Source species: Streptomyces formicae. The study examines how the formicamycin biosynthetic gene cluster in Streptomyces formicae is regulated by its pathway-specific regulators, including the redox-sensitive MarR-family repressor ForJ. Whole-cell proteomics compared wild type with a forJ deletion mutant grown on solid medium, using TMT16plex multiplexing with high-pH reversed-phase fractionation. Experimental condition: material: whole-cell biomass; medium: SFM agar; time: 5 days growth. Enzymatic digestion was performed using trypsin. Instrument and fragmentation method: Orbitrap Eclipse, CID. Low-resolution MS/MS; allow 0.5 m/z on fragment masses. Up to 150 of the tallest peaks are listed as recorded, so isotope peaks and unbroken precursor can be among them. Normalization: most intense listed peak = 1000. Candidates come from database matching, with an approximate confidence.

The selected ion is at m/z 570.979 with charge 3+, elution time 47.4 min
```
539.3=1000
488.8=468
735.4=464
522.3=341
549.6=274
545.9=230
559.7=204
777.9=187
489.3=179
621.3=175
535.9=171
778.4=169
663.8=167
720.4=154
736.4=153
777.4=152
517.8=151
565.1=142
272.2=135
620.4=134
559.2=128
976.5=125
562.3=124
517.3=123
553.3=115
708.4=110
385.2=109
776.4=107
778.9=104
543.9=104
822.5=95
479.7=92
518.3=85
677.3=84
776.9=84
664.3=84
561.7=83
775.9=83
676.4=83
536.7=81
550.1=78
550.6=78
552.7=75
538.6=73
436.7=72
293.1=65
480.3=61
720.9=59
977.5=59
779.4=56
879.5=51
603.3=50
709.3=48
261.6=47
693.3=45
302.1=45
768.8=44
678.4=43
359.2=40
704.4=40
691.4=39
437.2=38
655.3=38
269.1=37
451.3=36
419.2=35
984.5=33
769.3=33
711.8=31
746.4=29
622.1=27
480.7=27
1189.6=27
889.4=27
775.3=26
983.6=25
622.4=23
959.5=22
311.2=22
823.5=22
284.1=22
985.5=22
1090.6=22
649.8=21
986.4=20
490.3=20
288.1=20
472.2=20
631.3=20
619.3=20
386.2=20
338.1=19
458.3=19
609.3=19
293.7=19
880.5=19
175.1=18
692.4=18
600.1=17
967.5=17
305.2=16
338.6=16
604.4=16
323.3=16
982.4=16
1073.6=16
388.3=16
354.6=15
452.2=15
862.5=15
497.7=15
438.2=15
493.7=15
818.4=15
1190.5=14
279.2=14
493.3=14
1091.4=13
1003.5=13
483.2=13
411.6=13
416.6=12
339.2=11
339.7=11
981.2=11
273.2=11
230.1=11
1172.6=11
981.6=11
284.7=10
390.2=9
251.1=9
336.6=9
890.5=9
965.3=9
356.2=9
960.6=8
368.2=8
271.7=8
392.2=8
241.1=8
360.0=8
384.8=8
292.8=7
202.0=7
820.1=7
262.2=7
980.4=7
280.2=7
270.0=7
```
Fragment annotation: 272.2: y2 +PR, 385.2: y3 +L, 522.3: y4 +H, 261.6: y4^2+, 708.4: y6 +SV, 822.5: y7 +N, 879.5: y8 +G, 976.5: y9 +P, 488.8: y9^2+, 419.2: b1 +[TMTpro]-N, 735.4: b4 +TTN, 889.4: b6 +PG, 1189.6: b9 +NSV, 663.8: b10^2+ +H, 720.4: b11^2+ +L, 768.8: b12^2+ +P, 691.4: y6-17, 959.5: y9-17, 479.7: y9-18^2+, 545.9: y10^2+ or b8^2+, 621.3: y5 or b3, 565.1: parent-18^3+, 386.2: y3 13C, 692.4: y6-17 13C, 709.3: y6 13C, 736.4: b4 13C, 823.5: y7 13C, 880.5: y8 13C, 890.5: b6 13C, 960.6: y9-17 13C, 977.5: y9 13C, 1190.5: b9 13C
Leading candidate: [TMTpro]-NTTNPGNSVHLPR, 99%
Modified residues: a TMTpro tag on the N-terminus | Chemical formula: C66[13C]7H120N22[15N]2O23 | Bonds covered: 9 of 12 | Protein match: D-alanyl-D-alanine carboxypeptidase (KY5_7901, A0A291QMI9) | Taxon: Streptomyces formicae | Order taken from the database: T2-N4, S8-V9